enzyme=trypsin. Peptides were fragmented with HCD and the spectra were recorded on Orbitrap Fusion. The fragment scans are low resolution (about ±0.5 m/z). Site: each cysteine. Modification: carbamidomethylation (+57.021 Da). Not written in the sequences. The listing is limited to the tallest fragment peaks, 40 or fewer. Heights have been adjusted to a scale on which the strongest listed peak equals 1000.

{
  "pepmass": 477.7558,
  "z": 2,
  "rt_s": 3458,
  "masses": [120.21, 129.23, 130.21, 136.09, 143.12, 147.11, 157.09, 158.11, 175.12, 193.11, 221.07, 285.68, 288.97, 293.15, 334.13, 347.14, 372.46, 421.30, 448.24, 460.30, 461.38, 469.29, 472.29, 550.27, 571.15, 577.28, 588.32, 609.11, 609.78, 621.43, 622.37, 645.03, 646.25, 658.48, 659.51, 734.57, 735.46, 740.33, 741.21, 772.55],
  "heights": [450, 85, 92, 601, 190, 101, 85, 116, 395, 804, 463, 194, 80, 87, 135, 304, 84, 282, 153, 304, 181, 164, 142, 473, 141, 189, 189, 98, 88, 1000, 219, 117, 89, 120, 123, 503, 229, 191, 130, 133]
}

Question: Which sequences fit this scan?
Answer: GYLAEFVR
Match confidence: very high
Other possibilities: none

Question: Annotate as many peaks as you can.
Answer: 120.21 -> F immonium; 136.09 -> Y immonium; 157.09 -> y1-H2O; 158.11 -> y1-NH3; 175.12 -> y1; 193.11 -> a2; 221.07 -> b2; 334.13 -> b3; 421.30 -> y3; 550.27 -> y4; 621.43 -> y5; 622.37 -> y5 iso1; 734.57 -> y6; 735.46 -> y6 iso1

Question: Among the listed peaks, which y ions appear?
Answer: y1, y3, y4, y5 and y6.